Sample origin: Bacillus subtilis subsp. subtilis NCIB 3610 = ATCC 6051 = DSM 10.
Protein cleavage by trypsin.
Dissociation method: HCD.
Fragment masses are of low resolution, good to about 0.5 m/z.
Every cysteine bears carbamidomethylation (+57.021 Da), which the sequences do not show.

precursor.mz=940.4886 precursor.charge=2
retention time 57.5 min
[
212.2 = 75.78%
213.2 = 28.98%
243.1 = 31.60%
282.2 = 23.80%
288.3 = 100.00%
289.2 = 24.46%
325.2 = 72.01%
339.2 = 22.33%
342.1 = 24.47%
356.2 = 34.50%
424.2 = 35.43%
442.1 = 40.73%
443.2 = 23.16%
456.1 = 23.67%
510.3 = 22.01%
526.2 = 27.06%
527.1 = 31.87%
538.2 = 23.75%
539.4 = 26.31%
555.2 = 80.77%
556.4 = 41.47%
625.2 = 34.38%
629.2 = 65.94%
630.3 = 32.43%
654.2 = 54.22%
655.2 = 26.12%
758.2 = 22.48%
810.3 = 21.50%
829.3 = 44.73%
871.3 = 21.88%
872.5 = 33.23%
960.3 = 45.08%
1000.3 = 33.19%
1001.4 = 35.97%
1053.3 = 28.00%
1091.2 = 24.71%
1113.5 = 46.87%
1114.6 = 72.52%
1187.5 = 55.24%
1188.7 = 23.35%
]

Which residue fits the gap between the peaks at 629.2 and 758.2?
Between the peaks lies a gap of 129.0, matching glutamate (E), for which the residue mass is 129.0.

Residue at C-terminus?
Arginine, i.e. R.

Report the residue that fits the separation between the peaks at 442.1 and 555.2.
It works out to 113.1, which fits leucine or isoleucine (L/I) (residue mass 113.1).

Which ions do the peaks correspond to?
[(288.3, "y2"), (424.2, "b4-H2O"), (442.1, "b4"), (538.2, "b5-NH3"), (555.2, "b5"), (629.2, "y5"), (630.3, "y5 13C"), (654.2, "b6"), (655.2, "b6 13C"), (758.2, "y6"), (871.3, "y7"), (1000.3, "y8"), (1113.5, "y9")]

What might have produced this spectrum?
DDPNLVILEIEPEDIR
Reliability: 0.99
Also possible: n/a